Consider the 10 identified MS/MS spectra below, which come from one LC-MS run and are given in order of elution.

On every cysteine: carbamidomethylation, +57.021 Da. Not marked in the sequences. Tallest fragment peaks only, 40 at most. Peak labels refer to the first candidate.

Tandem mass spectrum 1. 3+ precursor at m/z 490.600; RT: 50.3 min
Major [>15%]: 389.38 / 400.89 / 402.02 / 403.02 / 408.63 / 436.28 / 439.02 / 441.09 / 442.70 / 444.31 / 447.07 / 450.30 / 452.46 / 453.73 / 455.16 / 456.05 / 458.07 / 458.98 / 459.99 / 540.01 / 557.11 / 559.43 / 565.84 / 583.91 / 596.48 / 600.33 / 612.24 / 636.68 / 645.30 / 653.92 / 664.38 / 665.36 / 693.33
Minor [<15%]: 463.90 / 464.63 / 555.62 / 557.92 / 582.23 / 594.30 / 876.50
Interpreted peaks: 664.38 [y(5)], 389.38 [y(6)++], 876.50 [y(7)], 439.02 [y(7)++], 557.11 [y(9)++], 594.30 [b(5)], 693.33 [b(6)], 645.30 [b(11)++], 452.46 [b(8)++ or y(11)+++], 665.36 [y(5) iso1]
Candidate: DNQHVVLPRTKY 99%

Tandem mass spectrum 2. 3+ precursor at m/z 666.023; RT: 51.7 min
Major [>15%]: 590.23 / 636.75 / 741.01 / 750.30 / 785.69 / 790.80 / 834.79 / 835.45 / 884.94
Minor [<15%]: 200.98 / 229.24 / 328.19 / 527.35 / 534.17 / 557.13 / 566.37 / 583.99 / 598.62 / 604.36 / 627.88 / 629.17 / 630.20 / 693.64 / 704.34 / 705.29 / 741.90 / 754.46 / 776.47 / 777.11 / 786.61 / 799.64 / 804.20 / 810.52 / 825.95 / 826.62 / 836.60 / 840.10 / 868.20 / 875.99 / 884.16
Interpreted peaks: 693.64 [y(12)++], 750.30 [y(13)++], 785.69 [y(14)++], 834.79 [y(15)++], 557.13 [y(15)+++], 884.94 [y(16)++], 590.23 [y(16)+++], 627.88 [y(17)+++], 229.24 [b(2)], 328.19 [b(3)], 804.20 [b(14)++], 868.20 [b(15)++], 636.75 [b(17)+++], 741.01 [y(13)-H2O++], 776.47 [y(14)-H2O++], 825.95 [y(15)-H2O++], 200.98 [a(2)]
Candidate: DLVVALQRTSTRHEKGDA 90%

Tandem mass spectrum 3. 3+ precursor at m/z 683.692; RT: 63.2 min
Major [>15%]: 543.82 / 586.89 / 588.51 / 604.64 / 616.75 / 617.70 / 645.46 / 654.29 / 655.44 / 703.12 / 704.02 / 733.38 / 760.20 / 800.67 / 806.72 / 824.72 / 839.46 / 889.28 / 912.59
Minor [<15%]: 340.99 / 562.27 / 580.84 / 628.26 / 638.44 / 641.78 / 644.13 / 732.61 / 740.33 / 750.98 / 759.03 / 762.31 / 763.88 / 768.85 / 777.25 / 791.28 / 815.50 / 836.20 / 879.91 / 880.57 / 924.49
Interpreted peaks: 654.29 [y(11)++], 760.20 [y(13)++], 824.72 [y(14)++], 924.49 [y(16)++], 644.13 [b(6)], 839.46 [b(8)-H2O or y(7)-NH3]
Candidate: DSAQEIVNQHAEKKPEIL 90%

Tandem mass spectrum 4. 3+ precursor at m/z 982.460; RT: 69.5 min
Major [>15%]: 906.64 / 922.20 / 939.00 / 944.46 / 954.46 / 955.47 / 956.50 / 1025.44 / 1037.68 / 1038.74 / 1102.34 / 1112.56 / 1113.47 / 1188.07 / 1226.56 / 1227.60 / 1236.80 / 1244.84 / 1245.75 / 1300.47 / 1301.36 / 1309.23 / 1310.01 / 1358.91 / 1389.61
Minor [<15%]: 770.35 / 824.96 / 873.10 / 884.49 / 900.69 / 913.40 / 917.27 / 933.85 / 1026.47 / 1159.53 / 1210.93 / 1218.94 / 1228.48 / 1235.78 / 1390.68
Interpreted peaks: 954.46 [y(7)], 1025.44 [y(8)], 1112.56 [y(9)], 1226.56 [y(10)], 1389.61 [y(11)], 1037.68 [y(17)++], 1159.53 [y(19)++], 1188.07 [y(20)++], 1244.84 [y(21)++], 1309.23 [y(22)++], 1358.91 [y(23)++], 944.46 [y(24)+++], 917.27 [b(16)++], 1102.34 [y(18)++ or b(20)++], 955.47 [y(7) iso1], 1026.47 [y(8) iso1], 1113.47 [y(9) iso1], 1390.68 [y(11) iso1]
Candidate: DNVENGNEAKRSLEYNSAPNYRELY 99%

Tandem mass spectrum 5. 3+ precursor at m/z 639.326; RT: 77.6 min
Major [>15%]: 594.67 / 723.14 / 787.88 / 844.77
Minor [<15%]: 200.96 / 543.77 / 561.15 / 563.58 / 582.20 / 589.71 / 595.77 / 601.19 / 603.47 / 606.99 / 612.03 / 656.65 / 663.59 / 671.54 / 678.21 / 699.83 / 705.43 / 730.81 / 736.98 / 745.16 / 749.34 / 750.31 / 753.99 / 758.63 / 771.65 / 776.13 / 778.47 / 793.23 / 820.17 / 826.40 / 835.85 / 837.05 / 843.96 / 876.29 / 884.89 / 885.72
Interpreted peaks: 561.15 [y(6)], 543.77 [y(11)++], 723.14 [y(14)++], 787.88 [y(15)++], 844.77 [y(16)++], 835.85 [y(16)-H2O++ or y(16)-NH3++]
Candidate: DLNENMIGIKKVPGGAME 90%

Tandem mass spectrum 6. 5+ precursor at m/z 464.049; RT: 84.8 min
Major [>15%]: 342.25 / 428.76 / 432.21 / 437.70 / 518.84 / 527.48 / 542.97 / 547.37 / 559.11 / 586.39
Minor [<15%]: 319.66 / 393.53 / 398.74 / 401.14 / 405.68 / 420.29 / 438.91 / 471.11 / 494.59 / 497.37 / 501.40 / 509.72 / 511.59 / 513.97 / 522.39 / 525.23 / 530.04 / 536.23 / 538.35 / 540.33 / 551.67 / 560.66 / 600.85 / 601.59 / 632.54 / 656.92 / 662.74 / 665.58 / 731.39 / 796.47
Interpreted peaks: 527.48 [y(9)++], 600.85 [y(10)++], 401.14 [y(10)+++], 665.58 [y(11)++], 731.39 [y(12)++], 511.59 [y(13)+++], 501.40 [b(5)], 319.66 [b(6)++], 428.76 [b(8)++], 559.11 [b(10)++], 632.54 [b(11)++]
Candidate: DSKGIHFAMEFLHKNTKSLL 99%

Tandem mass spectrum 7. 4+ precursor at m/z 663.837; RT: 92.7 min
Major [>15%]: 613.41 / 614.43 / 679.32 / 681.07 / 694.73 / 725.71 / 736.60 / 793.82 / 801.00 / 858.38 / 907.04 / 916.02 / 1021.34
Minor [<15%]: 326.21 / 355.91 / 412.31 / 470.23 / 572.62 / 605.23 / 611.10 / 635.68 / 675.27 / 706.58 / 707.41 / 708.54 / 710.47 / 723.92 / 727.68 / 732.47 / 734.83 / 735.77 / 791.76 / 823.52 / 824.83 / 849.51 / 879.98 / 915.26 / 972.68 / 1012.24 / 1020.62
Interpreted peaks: 635.68 [y(10)++], 679.32 [y(11)++], 735.77 [y(12)++], 858.38 [y(14)++], 572.62 [y(14)+++], 915.26 [y(15)++], 1020.62 [y(17)++], 681.07 [y(17)+++], 613.41 [b(5)], 710.47 [b(6)], 355.91 [b(6)++], 823.52 [b(7)], 412.31 [b(7)++], 614.43 [b(5) iso1]
Candidate: DERIVPLDDENSNYALCKKLIF 90%

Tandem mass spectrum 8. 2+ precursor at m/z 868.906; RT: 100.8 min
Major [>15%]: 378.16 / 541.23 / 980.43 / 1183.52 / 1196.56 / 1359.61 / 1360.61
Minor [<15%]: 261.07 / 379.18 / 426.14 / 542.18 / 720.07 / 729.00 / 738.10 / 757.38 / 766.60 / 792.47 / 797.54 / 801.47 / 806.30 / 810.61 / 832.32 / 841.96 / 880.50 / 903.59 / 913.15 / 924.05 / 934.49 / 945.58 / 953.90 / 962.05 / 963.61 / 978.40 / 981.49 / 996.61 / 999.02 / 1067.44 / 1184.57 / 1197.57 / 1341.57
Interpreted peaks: 378.16 [y(3)], 541.23 [y(4)], 757.38 [y(6)], 1183.52 [y(10)], 426.14 [b(3)], 980.43 [b(8)], 1067.44 [b(9)], 1196.56 [b(10)], 1359.61 [b(11)], 810.61 [b(13)++], 1341.57 [b(11)-H2O], 801.47 [b(13)-H2O++], 729.00 [b(12)++ or y(12)-H2O++], 379.18 [y(3) iso1], 542.18 [y(4) iso1], 981.49 [b(8) iso1], 1184.57 [y(10) iso1], 1197.57 [b(10) iso1], 1360.61 [b(11) iso1]
Candidate: DFYKPDLTSEYPYV 99%

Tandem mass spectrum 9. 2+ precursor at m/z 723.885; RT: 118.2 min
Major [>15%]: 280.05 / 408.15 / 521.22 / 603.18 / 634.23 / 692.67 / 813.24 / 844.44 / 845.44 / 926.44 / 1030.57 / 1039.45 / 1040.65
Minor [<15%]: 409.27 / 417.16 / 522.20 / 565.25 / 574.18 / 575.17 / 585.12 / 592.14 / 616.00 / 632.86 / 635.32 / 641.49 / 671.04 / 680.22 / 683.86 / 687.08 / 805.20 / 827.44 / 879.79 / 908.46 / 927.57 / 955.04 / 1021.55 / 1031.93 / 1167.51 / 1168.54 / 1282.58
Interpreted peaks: 280.05 [y(2)], 408.15 [y(3)], 521.22 [y(4)], 634.23 [y(5)], 844.44 [y(7)], 1030.57 [y(8)], 616.00 [y(10)++], 417.16 [b(4)], 603.18 [b(5)], 813.24 [b(7)], 926.44 [b(8)], 1039.45 [b(9)], 1167.51 [b(10)], 641.49 [b(11)++], 827.44 [y(7)-NH3], 585.12 [b(5)-H2O], 908.46 [b(8)-H2O], 1021.55 [b(9)-H2O], 409.27 [y(3) iso1], 522.20 [y(4) iso1], 635.32 [y(5) iso1], 845.44 [y(7) iso1], 927.57 [b(8) iso1], 1040.65 [b(9) iso1]
Candidate: DTAEWPLLLKNF 99%

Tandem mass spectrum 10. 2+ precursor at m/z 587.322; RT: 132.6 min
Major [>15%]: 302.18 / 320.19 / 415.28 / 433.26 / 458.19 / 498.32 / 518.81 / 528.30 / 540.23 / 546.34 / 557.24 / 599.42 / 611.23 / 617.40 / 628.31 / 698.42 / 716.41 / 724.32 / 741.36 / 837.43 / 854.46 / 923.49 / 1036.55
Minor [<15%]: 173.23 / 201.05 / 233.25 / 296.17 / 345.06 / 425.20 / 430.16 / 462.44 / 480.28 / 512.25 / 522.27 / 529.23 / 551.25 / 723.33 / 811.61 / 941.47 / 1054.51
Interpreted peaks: 233.25 [y(2)], 320.19 [y(3)], 433.26 [y(4)], 546.34 [y(5)], 617.40 [y(6)], 716.41 [y(7)], 345.06 [b(3)], 458.19 [b(4)], 557.24 [b(5)], 628.31 [b(6)], 741.36 [b(7)], 854.46 [b(8)], 941.47 [b(9)], 1054.51 [b(10)], 302.18 [y(3)-H2O], 415.28 [y(4)-H2O], 528.30 [y(5)-H2O], 811.61 [y(8)-H2O], 540.23 [b(5)-NH3], 611.23 [b(6)-NH3], 723.33 [b(7)-H2O], 724.32 [b(7)-NH3], 837.43 [b(8)-NH3], 923.49 [b(9)-H2O], 1036.55 [b(10)-H2O], 430.16 [a(4)]
Candidate: DDNLVALLSLT 99%

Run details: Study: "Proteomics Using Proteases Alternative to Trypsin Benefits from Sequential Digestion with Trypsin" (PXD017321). Organism(s): Schizosaccharomyces pombe OY26. Recorded for this sample: strain: oy26; material: whole cell lysate; extract: in-gel digest with AspN. Proteins were cut into peptides with Asp-N. Fragmentation: CID; instrument: LTQ Orbitrap Elite. Expect fragment mass errors of up to 0.5 m/z.